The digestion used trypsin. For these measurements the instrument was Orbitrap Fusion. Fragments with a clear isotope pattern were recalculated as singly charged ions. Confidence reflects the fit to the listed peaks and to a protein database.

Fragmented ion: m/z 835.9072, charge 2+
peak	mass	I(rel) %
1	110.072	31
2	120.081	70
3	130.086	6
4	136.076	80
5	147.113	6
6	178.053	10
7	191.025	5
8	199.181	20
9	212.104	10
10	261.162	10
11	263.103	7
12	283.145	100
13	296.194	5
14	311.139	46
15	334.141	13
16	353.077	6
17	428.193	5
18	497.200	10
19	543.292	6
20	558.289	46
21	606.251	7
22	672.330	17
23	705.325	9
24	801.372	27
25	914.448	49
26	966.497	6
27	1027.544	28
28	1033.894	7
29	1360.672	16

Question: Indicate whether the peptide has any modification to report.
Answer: None to report.

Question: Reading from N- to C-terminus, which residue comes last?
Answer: The residue is lysine (K).

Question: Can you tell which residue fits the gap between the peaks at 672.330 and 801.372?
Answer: Observed difference: 129.042. Matching residue: glutamate (E). Residue mass: 129.043.

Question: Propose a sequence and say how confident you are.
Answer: YFADFLLENPNEAK
Conf.: 99%
Runners-up: none found

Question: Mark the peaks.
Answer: a2 (283.145); immonium Y (136.076); immonium F (120.081); y8 (914.448); b2 (311.139); y5 (558.289); y9 (1027.544); y7 (801.372); y6 (672.330); y12 (1360.672); internal-FAD (334.141); b4 (497.200); internal-NP (212.104); internal-FL (261.162); internal-DF (263.103); y1 (147.113); y1-NH3 (130.086)

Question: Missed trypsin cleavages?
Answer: It has none.